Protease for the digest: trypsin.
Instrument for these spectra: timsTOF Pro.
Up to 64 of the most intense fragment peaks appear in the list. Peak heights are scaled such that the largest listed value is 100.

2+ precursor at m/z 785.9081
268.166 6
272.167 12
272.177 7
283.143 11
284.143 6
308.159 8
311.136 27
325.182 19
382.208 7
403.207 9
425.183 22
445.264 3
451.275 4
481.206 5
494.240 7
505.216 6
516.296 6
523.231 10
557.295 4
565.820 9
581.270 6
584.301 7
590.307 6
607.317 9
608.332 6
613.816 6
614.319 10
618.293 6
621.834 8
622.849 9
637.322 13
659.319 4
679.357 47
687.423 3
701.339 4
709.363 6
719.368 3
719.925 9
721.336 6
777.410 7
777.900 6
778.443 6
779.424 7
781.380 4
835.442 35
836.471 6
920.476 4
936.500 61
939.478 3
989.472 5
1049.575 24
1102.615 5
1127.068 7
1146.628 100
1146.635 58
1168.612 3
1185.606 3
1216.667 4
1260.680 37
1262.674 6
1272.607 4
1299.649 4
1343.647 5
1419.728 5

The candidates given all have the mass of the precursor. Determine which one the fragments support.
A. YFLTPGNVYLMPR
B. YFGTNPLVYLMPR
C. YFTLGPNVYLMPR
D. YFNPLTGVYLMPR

D fits best.

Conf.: very strong
What each peak is:
272.167: y(2)
403.207: y(3)
516.296: y(4)
679.357: y(5)
778.443: y(6)
835.442: y(7)
936.500: y(8)
1049.575: y(9)
1146.635: y(10)
1260.680: y(11)
311.136: b(2)
425.183: b(3)
1168.612: b(10)
1299.649: b(11)
621.834: y(11)-18^2
505.216: b(4)-17
618.293: b(5)-17
283.143: a(2)
777.410: precursor-17^2